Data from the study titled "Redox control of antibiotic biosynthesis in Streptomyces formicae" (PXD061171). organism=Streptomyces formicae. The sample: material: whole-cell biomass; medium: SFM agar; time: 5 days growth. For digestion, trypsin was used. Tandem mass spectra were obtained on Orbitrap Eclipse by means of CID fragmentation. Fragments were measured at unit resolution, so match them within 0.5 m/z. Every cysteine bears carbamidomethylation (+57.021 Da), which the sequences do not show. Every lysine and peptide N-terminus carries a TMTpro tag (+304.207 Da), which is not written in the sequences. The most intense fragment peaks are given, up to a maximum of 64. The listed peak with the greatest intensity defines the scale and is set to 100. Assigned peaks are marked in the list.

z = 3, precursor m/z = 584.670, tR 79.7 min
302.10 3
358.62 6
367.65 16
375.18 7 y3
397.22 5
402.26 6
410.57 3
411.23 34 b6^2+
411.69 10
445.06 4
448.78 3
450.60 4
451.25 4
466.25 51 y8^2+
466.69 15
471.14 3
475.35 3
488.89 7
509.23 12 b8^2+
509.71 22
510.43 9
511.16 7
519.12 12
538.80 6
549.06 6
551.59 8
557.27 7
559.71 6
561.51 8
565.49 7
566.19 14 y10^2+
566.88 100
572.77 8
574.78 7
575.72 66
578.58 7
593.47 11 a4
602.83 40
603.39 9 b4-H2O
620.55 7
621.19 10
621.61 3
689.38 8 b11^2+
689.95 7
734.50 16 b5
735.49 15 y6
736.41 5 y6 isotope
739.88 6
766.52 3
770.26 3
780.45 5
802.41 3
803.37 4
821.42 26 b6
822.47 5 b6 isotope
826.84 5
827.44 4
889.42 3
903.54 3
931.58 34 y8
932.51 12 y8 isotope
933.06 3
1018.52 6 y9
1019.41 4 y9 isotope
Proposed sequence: SGATLSPVFNVTVR
Assignment confidence: high
Mods: only the fixed ones
Monoisotopic mass: 1750.9902 Da
Intensity explained: 36%
Cleavages seen: 5 of 13
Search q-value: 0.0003
Protein's organism: Streptomyces formicae
Observed mass: 1750.988 Da